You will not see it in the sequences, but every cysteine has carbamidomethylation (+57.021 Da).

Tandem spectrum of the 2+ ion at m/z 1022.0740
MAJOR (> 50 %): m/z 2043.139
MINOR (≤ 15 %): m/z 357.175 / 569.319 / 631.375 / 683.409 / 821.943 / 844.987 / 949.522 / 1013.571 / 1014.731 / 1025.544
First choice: VQEVIIKPDFDKEEILK
Confidence in the match: tentative
Next best: none close
Measured neutral mass: 2042.133 Da
Explained peaks: p at 2043.139; b_5 at 569.319; b_3 at 357.175; y_5 at 631.375; p-NH3++ at 1013.571

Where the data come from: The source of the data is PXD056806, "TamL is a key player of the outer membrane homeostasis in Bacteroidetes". Sample origin: Flavobacterium johnsoniae. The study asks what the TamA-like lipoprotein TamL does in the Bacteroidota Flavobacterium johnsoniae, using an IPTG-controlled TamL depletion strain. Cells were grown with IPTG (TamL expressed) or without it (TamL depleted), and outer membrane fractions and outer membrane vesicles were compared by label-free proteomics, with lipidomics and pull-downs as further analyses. Proteolysis: trypsin. Acquisition was done on timsTOF Pro.